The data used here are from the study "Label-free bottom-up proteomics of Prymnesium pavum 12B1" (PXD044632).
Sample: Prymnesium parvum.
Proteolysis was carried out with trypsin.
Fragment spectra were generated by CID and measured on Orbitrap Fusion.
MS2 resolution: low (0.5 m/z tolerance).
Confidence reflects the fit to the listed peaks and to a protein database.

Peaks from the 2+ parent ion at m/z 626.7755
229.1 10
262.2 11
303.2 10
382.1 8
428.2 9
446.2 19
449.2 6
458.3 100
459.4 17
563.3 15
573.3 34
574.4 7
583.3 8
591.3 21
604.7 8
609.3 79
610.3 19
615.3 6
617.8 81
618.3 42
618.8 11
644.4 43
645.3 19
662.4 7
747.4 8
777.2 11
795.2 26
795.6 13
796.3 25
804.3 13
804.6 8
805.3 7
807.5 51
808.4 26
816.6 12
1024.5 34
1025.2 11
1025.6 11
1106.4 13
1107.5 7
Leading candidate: LDGC(+57.02)YADPVDK
Confidence in the match: almost certain
Competing matches: n/a
Mods: carbamidomethylation on C4
Chemical formula: C53H81N13O20S
Theoretical neutral mass: 1251.5442 Da
Error: -6.1 ppm
Cleavages seen: 7 of 10
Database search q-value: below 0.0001
Protein's organism: Prymnesium parvum
Measured neutral mass: 1251.536 Da
Residues whose order the peaks leave open: L1-D2, G3-C4, P8-V9
Marked peaks:
229.1 10 b(2)
262.2 11 y(2)
303.2 10 unassigned
382.1 8 unassigned
428.2 9 b(4)-H2O
446.2 19 b(4)
449.2 6 unassigned
458.3 100 y(4)
459.4 17 y(4) isotope
563.3 15 unassigned
573.3 34 y(5)
574.4 7 y(5) isotope
583.3 8 unassigned
591.3 21 b(5)-H2O
604.7 8 unassigned
609.3 79 b(5)
610.3 19 b(5) isotope
615.3 6 unassigned
617.8 81 precursor-H2O^2
618.3 42 unassigned
618.8 11 unassigned
644.4 43 y(6)
645.3 19 y(6) isotope
662.4 7 b(6)-H2O
747.4 8 unassigned
777.2 11 unassigned
795.2 26 unassigned
795.6 13 unassigned
796.3 25 unassigned
804.3 13 unassigned
804.6 8 unassigned
805.3 7 unassigned
807.5 51 y(7)
808.4 26 y(7) isotope
816.6 12 unassigned
1024.5 34 y(9)
1025.2 11 unassigned
1025.6 11 unassigned
1106.4 13 b(10)
1107.5 7 b(10) isotope